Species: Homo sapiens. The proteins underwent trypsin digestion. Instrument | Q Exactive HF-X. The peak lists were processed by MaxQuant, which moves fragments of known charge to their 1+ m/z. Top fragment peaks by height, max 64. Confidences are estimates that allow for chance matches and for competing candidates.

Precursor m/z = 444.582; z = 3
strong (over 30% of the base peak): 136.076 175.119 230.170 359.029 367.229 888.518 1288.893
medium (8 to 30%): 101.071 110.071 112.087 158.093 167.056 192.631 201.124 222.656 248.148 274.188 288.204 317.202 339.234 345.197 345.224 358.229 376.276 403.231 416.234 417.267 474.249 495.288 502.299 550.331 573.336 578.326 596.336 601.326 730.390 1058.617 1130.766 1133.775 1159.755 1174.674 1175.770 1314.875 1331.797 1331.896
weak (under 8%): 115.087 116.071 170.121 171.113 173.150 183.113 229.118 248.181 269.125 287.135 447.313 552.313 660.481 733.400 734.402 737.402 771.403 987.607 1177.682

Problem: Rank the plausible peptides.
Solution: [+229.1629]-HQTYAVVER
How sure: very high, 99%

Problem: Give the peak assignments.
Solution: 101.071 [Imm-Q], 110.071 [Imm-H], 112.087 [Imm-R-NH3], 136.076 [Imm-Y], 158.093 [y1-NH3], 175.119 [y1], 230.170 [intact tag], 248.148 [b2(2+)], 287.135 [y2-NH3], 339.234 [a1], 367.229 [b1], 403.231 [y3], 474.249 [y8-H2O(2+)], 495.288 [b2], 502.299 [y4], 573.336 [y5], 578.326 [b3-H2O], 596.336 [b3]

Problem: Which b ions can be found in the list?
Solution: b1, b2 and b3.